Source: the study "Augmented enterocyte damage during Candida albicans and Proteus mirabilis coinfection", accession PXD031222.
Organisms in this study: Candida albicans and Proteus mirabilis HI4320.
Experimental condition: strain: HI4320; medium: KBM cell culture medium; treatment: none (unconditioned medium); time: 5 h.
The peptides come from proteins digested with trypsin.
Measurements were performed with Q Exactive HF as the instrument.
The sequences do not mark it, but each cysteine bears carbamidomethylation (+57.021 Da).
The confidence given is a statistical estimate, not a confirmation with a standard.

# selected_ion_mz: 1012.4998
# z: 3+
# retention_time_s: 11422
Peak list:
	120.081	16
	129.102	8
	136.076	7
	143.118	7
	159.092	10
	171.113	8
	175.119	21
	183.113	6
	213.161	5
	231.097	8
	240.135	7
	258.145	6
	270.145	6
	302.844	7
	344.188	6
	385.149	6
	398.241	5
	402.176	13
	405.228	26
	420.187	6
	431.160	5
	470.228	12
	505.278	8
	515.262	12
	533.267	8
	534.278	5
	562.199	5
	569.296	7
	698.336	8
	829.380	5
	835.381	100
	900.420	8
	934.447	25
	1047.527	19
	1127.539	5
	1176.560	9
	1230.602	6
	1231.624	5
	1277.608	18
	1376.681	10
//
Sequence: GLSFGAPTAAEVEMANLVTELVPSMDMVR
Confidence in the match: probable, 90%
Mods: none | Explained intensity: 75% | Bond coverage: 12 of 28 | Stretches of unproven order: G1-L2, F4-A6, P7-E13, M14-L17, P23-D26, M27-V28
Annotated peaks:
- y7+, 835.38
- y3+, 405.23
- y8+, 934.45
- y1+, 175.12
- y9+, 1047.53
- y11+, 1277.61
- imm(F), 120.08
- b6-H2O+, 515.26
- y12+, 1376.68
- y10+, 1176.56
- b6+, 533.27
- a6+, 505.28
- b2+, 171.11
- int TE, 231.10
- b3-H2O+, 240.14
- int PTAAEV, 569.30
- a2+, 143.12
- b13+, 1230.60
- int APT, 270.15
- b3+, 258.15
- int PSMD, 431.16
- int LV, 213.16
- int ANLV, 398.24
- int PSMDM, 562.20